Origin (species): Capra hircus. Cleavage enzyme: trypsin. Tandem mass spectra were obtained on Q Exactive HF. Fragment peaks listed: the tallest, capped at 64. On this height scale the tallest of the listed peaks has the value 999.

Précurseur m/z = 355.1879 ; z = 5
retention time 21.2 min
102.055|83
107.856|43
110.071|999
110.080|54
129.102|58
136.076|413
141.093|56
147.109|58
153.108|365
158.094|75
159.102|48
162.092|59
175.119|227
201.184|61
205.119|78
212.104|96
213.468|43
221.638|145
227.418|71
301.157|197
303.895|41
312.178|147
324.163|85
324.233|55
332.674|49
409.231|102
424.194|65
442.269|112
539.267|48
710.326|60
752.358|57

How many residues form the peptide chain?
Residues: 13.

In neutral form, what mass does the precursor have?
Evaluating 5 × (m/z − 1.00728) gives 1770.903 Da.

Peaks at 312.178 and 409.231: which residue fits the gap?
The gap amounts to 97.053; the matching residue is proline (P) at residue mass 97.053.

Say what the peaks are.
E immonium (102.055) | H immonium (110.071) | y1-NH3 (158.094) | y1 (175.119) | y3++ (205.119) | b1++ (221.638) | y2 (312.178) | y3 (409.231) | y7++ (424.194) | b1 (442.269) | y6 (710.326)

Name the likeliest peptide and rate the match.
[iTRAQ8plex]-HLLGAEHGDEPHR 98%

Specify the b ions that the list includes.
b1.

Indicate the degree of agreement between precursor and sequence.
The error is -2.1 ppm relative to the theoretical m/z of 355.1886.